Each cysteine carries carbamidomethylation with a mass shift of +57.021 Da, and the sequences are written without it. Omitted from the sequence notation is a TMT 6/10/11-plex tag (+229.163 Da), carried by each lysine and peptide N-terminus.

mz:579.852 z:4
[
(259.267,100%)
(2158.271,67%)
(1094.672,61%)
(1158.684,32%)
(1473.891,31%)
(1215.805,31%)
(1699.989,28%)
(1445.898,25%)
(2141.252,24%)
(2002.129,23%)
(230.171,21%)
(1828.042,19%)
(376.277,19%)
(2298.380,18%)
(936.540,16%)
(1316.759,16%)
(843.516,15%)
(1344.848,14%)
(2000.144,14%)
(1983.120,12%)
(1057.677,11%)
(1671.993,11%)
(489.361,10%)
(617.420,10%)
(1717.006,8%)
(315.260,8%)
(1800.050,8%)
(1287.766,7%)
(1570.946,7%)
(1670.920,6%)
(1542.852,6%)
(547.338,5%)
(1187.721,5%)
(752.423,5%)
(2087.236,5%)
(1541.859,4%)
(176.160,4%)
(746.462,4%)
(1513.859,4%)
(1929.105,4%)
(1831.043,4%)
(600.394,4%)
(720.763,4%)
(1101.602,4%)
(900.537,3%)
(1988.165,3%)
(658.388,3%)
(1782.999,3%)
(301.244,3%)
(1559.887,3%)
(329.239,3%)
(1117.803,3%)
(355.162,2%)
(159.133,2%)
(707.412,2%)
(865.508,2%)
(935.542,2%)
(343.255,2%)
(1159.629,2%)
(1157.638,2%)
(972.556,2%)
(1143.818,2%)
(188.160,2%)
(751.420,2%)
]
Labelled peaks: 230.171 -> tag ion, 301.244 -> a1, 329.239 -> b1, 355.162 -> int PEQ, 376.277 -> y1, 489.361 -> y2, 600.394 -> y3-17, 617.420 -> y3, 746.462 -> y4, 843.516 -> y5, 972.556 -> y6, 1101.602 -> y7, 1215.805 -> b5, 1344.848 -> b6, 1445.898 -> a7, 1473.891 -> b7, 1570.946 -> b8, 1671.993 -> a9, 1699.989 -> b9, 1800.050 -> a10, 1828.042 -> b10, 1988.165 -> y11
Peptide candidates:
1) VGKKDEEPEQIK	99%
Modifications: only the fixed ones | Intensity explained: 35% | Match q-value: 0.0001 | Protein's organism: Bacillus subtilis | Neutral mass: 2315.379 Da | Residues the ladder does not order: G2-D5

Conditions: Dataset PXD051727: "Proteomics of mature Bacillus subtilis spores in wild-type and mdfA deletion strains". Source species: Bacillus subtilis PY79. Experimental condition: strain: PY79; material: mature spores; extract: high pH reversed-phase peptide fraction; fraction: 4. Cleavage enzyme: trypsin. Instrument for these spectra: Orbitrap Fusion.